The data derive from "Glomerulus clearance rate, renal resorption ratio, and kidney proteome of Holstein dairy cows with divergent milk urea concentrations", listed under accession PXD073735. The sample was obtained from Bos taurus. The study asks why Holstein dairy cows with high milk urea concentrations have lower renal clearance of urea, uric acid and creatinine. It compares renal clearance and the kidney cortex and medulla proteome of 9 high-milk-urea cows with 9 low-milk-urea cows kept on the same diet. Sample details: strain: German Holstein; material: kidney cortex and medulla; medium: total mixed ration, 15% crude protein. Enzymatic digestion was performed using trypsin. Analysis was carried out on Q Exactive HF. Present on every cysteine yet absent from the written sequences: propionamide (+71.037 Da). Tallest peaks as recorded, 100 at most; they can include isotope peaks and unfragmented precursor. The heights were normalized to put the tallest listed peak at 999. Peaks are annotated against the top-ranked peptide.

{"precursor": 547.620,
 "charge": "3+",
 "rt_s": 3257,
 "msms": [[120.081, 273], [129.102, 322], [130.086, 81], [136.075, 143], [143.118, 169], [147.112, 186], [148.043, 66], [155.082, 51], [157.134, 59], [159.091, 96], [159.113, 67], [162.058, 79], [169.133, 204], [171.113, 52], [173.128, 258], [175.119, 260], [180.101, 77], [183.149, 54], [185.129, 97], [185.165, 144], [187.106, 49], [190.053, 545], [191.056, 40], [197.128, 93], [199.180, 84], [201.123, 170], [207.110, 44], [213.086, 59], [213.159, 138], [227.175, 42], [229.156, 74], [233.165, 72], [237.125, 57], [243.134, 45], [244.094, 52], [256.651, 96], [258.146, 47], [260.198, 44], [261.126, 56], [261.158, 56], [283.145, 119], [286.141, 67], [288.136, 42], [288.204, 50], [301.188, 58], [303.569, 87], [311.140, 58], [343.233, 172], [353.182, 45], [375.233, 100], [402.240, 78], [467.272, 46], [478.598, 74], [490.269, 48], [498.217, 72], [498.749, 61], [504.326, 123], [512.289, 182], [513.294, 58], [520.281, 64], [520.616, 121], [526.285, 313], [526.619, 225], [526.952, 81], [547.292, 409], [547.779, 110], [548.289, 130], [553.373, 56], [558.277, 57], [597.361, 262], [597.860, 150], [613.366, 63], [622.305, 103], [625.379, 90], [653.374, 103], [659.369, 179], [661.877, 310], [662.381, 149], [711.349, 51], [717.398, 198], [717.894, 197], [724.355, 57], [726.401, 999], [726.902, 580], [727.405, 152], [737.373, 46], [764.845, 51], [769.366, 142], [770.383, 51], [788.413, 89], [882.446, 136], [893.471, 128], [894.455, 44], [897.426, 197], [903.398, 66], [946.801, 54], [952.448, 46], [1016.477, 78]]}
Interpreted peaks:
a1+	162.058
y1+	175.119
b1+	190.053
b1+ iso1	191.056
y4++	256.651
y2+	288.204
y3+	375.233
y8++	504.326
y4+	512.289
y4+ iso1	513.294
p-CH4SO+++	526.285
p-CH4SO+++ iso1	526.619
p-CH4SO+++ iso2	526.952
y10++	597.361
y10++ iso1	597.860
y5+	625.379
y11-NH3++	653.374
y11++	661.877
y11++ iso1	662.381
y12-H2O++	717.398
y12-H2O++ iso1	717.894
y12++	726.401
y12++ iso1	726.902
y12++ iso2	727.405
b7+	903.398
b8+	1016.477
Likeliest peptide: (ac)-M(ox)EEADRILIHSLR
Chance of being right: 99%
Mods: acetylation on the N-terminus and oxidation on M1
Formula: C69H117N21O23S
Calculated monoisotopic mass: 1639.8352 Da
Matched intensity: 44%
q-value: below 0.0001
Source protein: Coiled-coil domain-containing protein 22 (CCDC22, Q1RMI8)
Observed mass: 1639.838 Da
Order not fixed by the main ion series: A4-D5, R6-I7
Likely also present: VDIETPSLEGTVTGPK [z=3] - y1+ 147.112, y3+ 301.188, b5+ 558.277, y7+ 659.369, y8+ 788.413